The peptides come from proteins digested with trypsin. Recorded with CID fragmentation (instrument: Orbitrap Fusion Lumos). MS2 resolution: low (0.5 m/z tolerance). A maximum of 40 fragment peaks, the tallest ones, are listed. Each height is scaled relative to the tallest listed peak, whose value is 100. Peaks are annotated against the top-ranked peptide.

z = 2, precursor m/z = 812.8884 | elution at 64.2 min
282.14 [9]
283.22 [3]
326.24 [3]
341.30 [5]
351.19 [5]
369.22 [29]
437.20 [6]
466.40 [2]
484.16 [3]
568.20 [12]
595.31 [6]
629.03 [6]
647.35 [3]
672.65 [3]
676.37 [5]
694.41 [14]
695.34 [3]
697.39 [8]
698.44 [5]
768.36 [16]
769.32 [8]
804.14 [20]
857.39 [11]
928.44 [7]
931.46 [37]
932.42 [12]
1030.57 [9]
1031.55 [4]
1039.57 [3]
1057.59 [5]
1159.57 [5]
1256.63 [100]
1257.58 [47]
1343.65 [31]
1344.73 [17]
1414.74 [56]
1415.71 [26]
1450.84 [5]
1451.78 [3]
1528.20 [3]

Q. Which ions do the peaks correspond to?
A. 437.20: y3 +FDR | 568.20: y4 +M | 697.39: y5 +E | 768.36: y6 +A | 931.46: y7 +Y | 1030.57: y8 +V | 1159.57: y9 +E | 1256.63: y10 +P | 629.03: y10²⁺ | 1343.65: y11 +S | 672.65: y11²⁺ | 1414.74: y12 +A | 282.14: b3 +PIA | 369.22: b4 +S | 595.31: b6 +PE | 694.41: b7 +V | 857.39: b8 +Y | 928.44: b9 +A | 1057.59: b10 +E | 1450.84: b13 +MFD | 351.19: b4-H2O | 676.37: b7-H2O | 1039.57: b10-H2O | 341.30: a4 | 804.14: precursor-H2O²⁺ | 695.34: b7 iso1 | 769.32: y6 iso1 | 932.42: y7 iso1 | 1031.55: y8 iso1 | 1257.58: y10 iso1 | 1344.73: y11 iso1 | 1415.71: y12 iso1 | 1451.78: b13 iso1

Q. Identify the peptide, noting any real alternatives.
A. PIASPEVYAEMFDR, probability 0.99

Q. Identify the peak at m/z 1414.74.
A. The m/z 1414.74 peak is y12, meaning the last 12 residues (ASPEVYAEMFDR), charge 1+.

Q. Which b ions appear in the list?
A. b3, b4, b6, b7, b8, b9, b10 and b13.